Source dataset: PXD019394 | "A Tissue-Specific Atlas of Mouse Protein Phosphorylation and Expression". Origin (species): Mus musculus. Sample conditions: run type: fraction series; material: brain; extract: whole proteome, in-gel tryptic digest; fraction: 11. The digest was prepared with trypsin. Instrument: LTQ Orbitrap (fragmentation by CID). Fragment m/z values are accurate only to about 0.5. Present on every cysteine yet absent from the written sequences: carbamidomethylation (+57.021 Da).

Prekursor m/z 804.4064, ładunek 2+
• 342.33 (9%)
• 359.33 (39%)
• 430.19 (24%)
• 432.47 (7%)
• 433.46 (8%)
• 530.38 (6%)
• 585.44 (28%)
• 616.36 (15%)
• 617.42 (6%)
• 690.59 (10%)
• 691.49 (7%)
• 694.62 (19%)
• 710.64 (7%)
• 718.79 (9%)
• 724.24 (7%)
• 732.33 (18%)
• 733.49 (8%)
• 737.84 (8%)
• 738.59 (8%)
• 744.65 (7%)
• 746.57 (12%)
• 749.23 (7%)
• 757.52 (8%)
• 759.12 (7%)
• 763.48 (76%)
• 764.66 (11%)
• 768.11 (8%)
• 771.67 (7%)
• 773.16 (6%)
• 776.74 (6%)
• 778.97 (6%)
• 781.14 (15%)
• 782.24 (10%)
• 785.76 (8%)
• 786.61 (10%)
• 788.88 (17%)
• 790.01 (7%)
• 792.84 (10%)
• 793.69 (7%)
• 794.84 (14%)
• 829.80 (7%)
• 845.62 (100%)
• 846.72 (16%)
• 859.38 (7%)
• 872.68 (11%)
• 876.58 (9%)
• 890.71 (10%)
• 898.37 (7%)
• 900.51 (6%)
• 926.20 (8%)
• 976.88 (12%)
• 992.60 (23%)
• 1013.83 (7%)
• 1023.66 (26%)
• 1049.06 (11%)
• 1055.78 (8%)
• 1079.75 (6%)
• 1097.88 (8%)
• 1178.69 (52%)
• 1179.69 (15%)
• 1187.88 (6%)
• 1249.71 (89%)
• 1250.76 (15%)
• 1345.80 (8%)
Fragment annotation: 359.33: y3, 430.19: y4, 585.44: b5, 616.36: y5, 617.42: y5 iso1, 732.33: b6, 733.49: b6 iso1, 763.48: y6, 764.66: y6 iso1, 845.62: b7, 846.72: b7 iso1, 859.38: y7-NH3, 876.58: y7, 992.60: b8, 1023.66: y8, 1178.69: b9, 1179.69: b9 iso1, 1249.71: b10, 1250.76: b10 iso1
Peptide matches:
1. KEDLVFIFWAPEN (prob. 0.99)
Mods: none
Molecular formula: C78H110N16O21
Cleavages seen: 6 of 12
Protein match: Cofilin-1 (Cfl1, P18760)
Specificity: one end was not made by the enzyme
Order not fixed by the main ion series: K1-V5, P11-N13